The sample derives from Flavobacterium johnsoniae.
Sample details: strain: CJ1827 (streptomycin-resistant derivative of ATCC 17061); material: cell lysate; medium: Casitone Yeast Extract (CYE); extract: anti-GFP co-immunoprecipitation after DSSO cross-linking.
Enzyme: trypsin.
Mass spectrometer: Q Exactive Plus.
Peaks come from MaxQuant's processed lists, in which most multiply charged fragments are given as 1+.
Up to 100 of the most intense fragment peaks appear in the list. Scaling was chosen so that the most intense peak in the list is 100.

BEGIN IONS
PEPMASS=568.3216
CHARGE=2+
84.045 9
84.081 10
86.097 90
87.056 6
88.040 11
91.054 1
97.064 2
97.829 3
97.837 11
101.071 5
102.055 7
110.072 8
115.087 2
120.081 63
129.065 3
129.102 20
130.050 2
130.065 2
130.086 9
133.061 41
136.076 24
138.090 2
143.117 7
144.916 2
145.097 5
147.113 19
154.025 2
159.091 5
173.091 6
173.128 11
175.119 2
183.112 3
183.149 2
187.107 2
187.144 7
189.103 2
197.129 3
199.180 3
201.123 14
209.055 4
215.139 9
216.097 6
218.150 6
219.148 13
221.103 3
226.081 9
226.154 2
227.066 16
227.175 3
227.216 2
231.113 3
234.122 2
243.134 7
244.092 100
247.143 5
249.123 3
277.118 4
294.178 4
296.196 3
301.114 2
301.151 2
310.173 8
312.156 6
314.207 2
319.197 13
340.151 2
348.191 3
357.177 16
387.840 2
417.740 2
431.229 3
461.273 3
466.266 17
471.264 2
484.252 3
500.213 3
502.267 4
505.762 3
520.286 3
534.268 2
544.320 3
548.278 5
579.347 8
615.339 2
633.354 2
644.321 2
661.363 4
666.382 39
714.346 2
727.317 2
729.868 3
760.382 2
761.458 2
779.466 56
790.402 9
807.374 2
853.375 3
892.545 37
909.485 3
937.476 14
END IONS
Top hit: DQILSIFTAK
Match confidence: confident, 99%
Mods: none
Molecular formula: C52H86N12O16
Explained intensity: 66%
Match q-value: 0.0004
Source protein: Uncharacterized protein (SAMN05444388_101459, A0A1M5GKV7)
Location: 248-257
Protein's organism: Flavobacterium johnsoniae
Neutral mass: 1134.629 Da
Stretches of unproven order: D1-Q2
Matched peaks: Imm-Q-NH3 84.045, Imm-K-NH3 84.081, Imm-L/I 86.097, a1 88.040, Imm-Q 101.071, Imm-F 120.081, y1-H2O 129.102, y1-NH3 130.086, TA-CO internal 145.097, y1 147.113, TA internal 173.091, IL-CO internal 199.180, y2-NH3 201.123, a2 216.097, y2 218.150, b2-H2O 226.081, b2-NH3 227.066, IL internal 227.175, FT-H2O internal 231.113, b2 244.092, FT internal 249.123, ILS-H2O internal 296.196, ILS internal 314.207, y3 319.197, b3-NH3 340.151, SIF internal 348.191, b3 357.177, LSIF internal 461.273, y4 466.266, y5 579.347, y6 666.382, y7-H2O 761.458, y7 779.466, y8 892.545